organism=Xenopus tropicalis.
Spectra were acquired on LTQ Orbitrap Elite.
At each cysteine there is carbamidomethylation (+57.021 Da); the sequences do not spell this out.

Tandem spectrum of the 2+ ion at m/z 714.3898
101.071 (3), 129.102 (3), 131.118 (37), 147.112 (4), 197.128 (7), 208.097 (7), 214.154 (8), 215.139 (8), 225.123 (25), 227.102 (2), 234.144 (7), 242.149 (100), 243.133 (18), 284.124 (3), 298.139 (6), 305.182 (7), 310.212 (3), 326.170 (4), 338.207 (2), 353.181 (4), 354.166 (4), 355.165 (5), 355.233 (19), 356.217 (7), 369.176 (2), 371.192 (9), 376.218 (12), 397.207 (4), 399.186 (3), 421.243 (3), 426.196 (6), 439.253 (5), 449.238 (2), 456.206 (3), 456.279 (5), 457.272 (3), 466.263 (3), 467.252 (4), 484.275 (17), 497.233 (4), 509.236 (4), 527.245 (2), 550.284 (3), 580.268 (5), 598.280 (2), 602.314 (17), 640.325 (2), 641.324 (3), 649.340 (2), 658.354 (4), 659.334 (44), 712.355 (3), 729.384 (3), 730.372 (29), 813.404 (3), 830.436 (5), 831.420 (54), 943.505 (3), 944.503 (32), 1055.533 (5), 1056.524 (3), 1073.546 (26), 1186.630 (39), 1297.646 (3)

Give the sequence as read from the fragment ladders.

For precursor m/z 714.3898 and charge 2+: neutral mass 1426.765 Da.

y series, read from the C-terminus, starting from water plus a proton (19.018):
y1 147.112: +128.094 = K
y2 234.144: +87.032 = S
y3 305.182: +71.038 = A
y4 376.218: +71.036 = A
y6 602.314: +226.096 = a gap (could be E + P, in either order)
y7 659.334: +57.020 = G
y8 730.372: +71.038 = A
y9 831.420: +101.048 = T
y10 944.503: +113.083 = L/I
y11 1073.546: +129.043 = E
y12 1186.630: +113.084 = L/I
Last y ion to MH+: 241.14 = a gap (could be L/I + Q, in either order)

b series, read from the N-terminus, beginning at a proton (1.007):
b2 242.149: +241.142 = a gap (could be L/I + Q, in either order)
b3 355.233: +113.084 = L/I
b4 484.275: +129.042 = E

Partial sequence: <241.142>LELTAG<226.096>AASK. L stands for leucine or isoleucine, which have the same mass.

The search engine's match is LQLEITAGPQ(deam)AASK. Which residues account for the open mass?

LQ accounts for the 241.142 gap (calc. 241.143).
PQ(deam) accounts for the 226.096 gap (calc. 226.095).
The whole peptide comes to 1426.767 Da, against 1426.765 measured.

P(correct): 99%
Matched peaks: 242.149: b2 | 831.420: y9 | 659.334: y7 | 1186.630: y12 | 944.503: y10 | 730.372: y8 | 1073.546: y11 | 225.123: b2-17 | 355.233: b3 | 243.133: int LE | 484.275: b4 | 602.314: y6 | 376.218: y4 | 371.192: int QLE | 215.139: int IT | 214.154: a2 | 305.182: y3 | 234.144: y2 | 356.217: int LEI | 197.128: int IT-18 | 298.139: int PQ(deam)A | 1055.533: y11-18 | 355.165: int AGPQ(deam) | 456.279: a4 | 467.252: b4-17 | 147.112: y1 | 353.181: int QLE-18 | 456.206: int PQ(deam)AAS | 1056.524: y11-17 | 813.404: y9-18 | 641.324: y7-18 | 101.071: immonium Q | 129.102: y1-18 | 466.263: b4-18 | 284.124: int GPQ(deam) | 712.355: y8-18 | 227.102: int PQ(deam) | 338.207: b3-17 | 369.176: int PQ(deam)AA | 649.340: y13-17(2+)